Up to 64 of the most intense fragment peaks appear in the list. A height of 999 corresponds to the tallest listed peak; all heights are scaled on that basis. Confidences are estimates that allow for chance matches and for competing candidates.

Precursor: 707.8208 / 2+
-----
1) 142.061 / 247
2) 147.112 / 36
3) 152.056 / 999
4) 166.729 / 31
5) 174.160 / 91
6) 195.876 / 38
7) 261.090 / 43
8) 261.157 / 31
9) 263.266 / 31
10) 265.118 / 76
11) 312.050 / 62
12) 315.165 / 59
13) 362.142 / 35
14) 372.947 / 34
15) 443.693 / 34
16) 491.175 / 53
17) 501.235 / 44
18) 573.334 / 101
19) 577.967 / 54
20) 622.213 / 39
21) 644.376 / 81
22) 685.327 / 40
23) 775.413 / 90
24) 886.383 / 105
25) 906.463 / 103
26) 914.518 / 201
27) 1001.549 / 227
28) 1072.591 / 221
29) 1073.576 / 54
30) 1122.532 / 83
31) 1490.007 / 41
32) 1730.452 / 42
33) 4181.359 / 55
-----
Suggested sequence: EYSEMMAALQNK
Conf.: 0.99
Calculated mass: 1413.6268 Da
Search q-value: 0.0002
Protein match: Rootletin-like coiled-coil domain-containing protein (lfi-1, A0A5E4LWV7)
Organism: Caenorhabditis elegans
Stretches of unproven order: E1-Y2, S3-E4, A8-Q10
Interpreted peaks:
-----
1) 142.061 / 247 (unknown)
2) 147.112 / 36 (y1)
3) 152.056 / 999 (unknown)
4) 166.729 / 31 (unknown)
5) 174.160 / 91 (unknown)
6) 195.876 / 38 (unknown)
7) 261.090 / 43 (unknown)
8) 261.157 / 31 (y2)
9) 263.266 / 31 (unknown)
10) 265.118 / 76 (a2)
11) 312.050 / 62 (unknown)
12) 315.165 / 59 (unknown)
13) 362.142 / 35 (b3-H2O)
14) 372.947 / 34 (unknown)
15) 443.693 / 34 (unknown)
16) 491.175 / 53 (b4-H2O)
17) 501.235 / 44 (unknown)
18) 573.334 / 101 (y5)
19) 577.967 / 54 (unknown)
20) 622.213 / 39 (b5-H2O)
21) 644.376 / 81 (y6)
22) 685.327 / 40 (unknown)
23) 775.413 / 90 (y7)
24) 886.383 / 105 (unknown)
25) 906.463 / 103 (y8)
26) 914.518 / 201 (unknown)
27) 1001.549 / 227 (unknown)
28) 1072.591 / 221 (unknown)
29) 1073.576 / 54 (unknown)
30) 1122.532 / 83 (y10)
31) 1490.007 / 41 (unknown)
32) 1730.452 / 42 (unknown)
33) 4181.359 / 55 (unknown)
-----

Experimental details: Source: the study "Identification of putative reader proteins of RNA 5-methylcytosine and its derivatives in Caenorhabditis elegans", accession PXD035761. Organism of origin: Caenorhabditis elegans. RNA pulldown study to find proteins that read 5-methylcytosine (m5C) and its oxidised derivatives (hm5C, hm5Cm, f5C) in C. elegans. Biotinylated RNA baits carrying modified cytosines in single-strand, double-strand and loop contexts were incubated with whole-worm lysates from gravid adults, with beads-only and unmodified-C baits as controls, in biological triplicate. Conditions of this sample: material: whole worm lysate, RNA bait pulldown; time: gravid adult; medium: NGM plates with E. coli HB101. Proteins were cut into peptides with trypsin. Instrument used: Q Exactive. These are deconvoluted peaks, so an ion of higher charge, the precursor included, can appear at its 1+ m/z.